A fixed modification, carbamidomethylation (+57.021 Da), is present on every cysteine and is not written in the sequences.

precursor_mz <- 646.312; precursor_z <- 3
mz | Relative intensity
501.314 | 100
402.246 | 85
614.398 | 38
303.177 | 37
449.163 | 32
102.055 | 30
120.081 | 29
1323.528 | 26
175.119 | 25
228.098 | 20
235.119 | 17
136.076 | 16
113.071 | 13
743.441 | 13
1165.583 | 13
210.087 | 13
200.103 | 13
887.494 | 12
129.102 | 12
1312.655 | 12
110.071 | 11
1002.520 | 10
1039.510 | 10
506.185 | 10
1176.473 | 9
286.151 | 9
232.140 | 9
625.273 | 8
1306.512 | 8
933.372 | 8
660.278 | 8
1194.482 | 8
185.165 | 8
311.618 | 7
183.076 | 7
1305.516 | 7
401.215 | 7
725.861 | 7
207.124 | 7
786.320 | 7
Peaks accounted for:
y5+	501.314
y4+	402.246
y6+	614.398
y3+	303.177
E immonium	102.055
F immonium	120.081
b11+	1323.528
y1+	175.119
b2+	228.098
int PH	235.119
Y immonium	136.076
a1+	113.071
y7+	743.441
y11+	1165.583
b2-H2O+	210.087
a2+	200.103
y9+	887.494
y12+	1312.655
H immonium	110.071
y10+	1002.520
b10-H2O+	1176.473
y3-NH3+	286.151
y2+	232.140
b5+	625.273
b11-NH3+	1306.512
int PHFYD	660.278
b10+	1194.482
b11-H2O+	1305.516
int PH-CO	207.124
Top hit: (+26)-NSYPHFYDGSEIVVAGR (prob. 90%)
Theoretical neutral mass: 1935.9115 Da
Backbone bonds with an ion: 12 of 16
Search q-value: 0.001
Taxon: Mus musculus
Precursor neutral mass: 1935.914 Da

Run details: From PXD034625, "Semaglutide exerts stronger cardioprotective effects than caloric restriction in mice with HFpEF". The analysed material came from Mus musculus. The sample: material: blood plasma. Enzyme: trypsin. Ions fragmented via HCD.